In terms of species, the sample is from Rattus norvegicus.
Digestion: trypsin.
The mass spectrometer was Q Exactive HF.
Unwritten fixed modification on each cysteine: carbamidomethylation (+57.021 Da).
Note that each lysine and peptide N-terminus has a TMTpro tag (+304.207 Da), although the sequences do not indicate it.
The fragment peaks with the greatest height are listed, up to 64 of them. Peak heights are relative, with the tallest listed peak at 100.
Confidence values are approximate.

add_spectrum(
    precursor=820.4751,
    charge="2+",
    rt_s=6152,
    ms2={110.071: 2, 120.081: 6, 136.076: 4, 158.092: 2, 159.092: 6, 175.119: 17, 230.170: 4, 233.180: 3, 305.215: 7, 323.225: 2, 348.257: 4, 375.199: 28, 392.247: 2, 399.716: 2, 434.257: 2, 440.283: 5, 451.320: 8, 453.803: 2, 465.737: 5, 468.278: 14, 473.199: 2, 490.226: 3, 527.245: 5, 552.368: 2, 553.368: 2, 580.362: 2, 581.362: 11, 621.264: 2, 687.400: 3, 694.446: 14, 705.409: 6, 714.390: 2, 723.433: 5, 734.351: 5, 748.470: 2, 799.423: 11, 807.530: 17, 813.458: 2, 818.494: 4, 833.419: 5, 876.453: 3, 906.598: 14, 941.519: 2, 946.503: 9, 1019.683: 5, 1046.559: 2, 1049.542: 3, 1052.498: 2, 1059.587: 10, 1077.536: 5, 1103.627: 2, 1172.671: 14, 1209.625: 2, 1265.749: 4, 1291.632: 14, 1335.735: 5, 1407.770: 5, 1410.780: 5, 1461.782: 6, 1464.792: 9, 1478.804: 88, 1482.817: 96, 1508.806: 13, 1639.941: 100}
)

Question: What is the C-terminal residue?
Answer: Arginine, written R.

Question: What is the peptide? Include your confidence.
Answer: YLLLVLMDAER
Est. probability: 0.99

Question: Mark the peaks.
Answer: 136.076: Y immonium, 158.092: y1-NH3, 175.119: y1, 305.215: whole tag, 375.199: y3, 440.283: a1, 468.278: b1, 473.199: y4-NH3, 490.226: y4, 553.368: a2, 581.362: b2, 621.264: y5, 694.446: b3, 734.351: y6, 807.530: b4, 833.419: y7, 906.598: b5, 946.503: y8, 1019.683: b6, 1059.587: y9, 1172.671: y10, 1265.749: b8, 1639.941: prec

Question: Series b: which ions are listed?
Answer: b1, b2, b3, b4, b5, b6 and b8.

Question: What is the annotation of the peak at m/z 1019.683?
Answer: That peak, m/z 1019.683, is b6: the first 6 residues (YLLLVL), charge 1+.

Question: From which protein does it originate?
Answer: Signal recognition particle subunit SRP68 (Srp68, A0A8I6G2B2), residues 190 to 200.